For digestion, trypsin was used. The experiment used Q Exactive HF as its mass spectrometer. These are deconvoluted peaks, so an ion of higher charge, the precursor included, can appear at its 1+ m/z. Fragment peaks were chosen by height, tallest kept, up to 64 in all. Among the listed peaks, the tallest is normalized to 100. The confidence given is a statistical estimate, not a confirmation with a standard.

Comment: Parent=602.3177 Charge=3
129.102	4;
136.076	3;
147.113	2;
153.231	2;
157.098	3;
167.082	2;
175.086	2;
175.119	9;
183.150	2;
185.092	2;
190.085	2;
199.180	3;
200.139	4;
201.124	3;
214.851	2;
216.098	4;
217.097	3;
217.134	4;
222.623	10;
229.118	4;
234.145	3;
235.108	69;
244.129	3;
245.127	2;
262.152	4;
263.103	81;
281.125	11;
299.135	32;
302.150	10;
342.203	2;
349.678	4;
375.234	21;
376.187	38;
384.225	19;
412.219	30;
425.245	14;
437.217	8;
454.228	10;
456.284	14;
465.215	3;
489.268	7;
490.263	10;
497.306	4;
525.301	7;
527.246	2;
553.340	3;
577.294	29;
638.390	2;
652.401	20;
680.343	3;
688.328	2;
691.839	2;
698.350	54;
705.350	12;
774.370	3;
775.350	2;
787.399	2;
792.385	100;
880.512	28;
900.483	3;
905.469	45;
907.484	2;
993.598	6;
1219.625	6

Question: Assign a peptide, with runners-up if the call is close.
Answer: DFLLPSNIISQSDLSR
Match probability: 99%

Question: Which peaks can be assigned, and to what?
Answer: {"792.385": "y7", "263.103": "b2", "235.108": "a2", "905.469": "y8", "376.187": "b3", "299.135": "int(PSN)", "412.219": "int(LPSN)", "577.294": "y5", "375.234": "y3", "705.350": "y6", "281.125": "int(PSN-H2O)", "490.263": "y4", "175.119": "y1", "489.268": "b4", "525.301": "int(PSNII)", "1219.625": "y11", "216.098": "int(SQ)", "229.118": "int(DL)", "262.152": "y2", "201.124": "int(IS)", "157.098": "int(PS-CO)", "774.370": "y7-H2O", "900.483": "b8", "775.350": "y7-NH3", "185.092": "int(PS)", "245.127": "y2-NH3", "787.399": "b7", "167.082": "int(PS-H2O)", "688.328": "y6-NH3"}

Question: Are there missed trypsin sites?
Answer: Count: 0.